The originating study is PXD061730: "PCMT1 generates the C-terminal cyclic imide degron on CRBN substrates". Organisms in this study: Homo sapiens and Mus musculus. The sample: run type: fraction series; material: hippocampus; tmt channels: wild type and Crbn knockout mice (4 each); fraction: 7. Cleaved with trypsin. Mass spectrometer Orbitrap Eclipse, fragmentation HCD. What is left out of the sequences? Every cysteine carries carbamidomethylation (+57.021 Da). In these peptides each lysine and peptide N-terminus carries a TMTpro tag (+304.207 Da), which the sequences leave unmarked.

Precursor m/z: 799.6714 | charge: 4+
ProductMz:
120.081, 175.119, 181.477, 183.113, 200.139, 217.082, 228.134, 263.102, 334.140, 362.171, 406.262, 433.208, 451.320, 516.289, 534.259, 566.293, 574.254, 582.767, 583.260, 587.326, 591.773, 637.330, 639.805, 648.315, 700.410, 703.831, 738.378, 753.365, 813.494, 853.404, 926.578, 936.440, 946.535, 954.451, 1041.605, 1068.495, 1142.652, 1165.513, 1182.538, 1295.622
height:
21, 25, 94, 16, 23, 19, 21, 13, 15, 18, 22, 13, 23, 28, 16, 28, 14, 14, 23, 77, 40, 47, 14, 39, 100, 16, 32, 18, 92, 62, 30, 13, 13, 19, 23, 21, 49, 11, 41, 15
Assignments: [(175.119, "y1"), (516.289, "y4"), (587.326, "y5"), (700.410, "y6"), (813.494, "y7"), (926.578, "y8"), (1041.605, "y9"), (1142.652, "y10"), (406.262, "b1"), (566.293, "b2"), (637.330, "b3"), (738.378, "b4"), (853.404, "b5"), (954.451, "b6"), (1068.495, "b7"), (1182.538, "b8"), (1295.622, "b9"), (936.440, "b6-H2O"), (1165.513, "b8-NH3"), (200.139, "int NI-CO"), (217.082, "int TD"), (228.134, "int NI"), (263.102, "int FD"), (334.140, "int FDA"), (362.171, "int VFD"), (433.208, "int VFDA"), (120.081, "immonium F")]
Assignment: TCATDTNNIQVVFDAVTDIIIANNLR
Probability: 99%
Precursor mass error: -0.0 ppm | Matched intensity: 72% | Backbone bonds with an ion: 17 of 25 | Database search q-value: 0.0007 | Neutral mass: 3194.656 Da | Peptide ends: one end was not made by the enzyme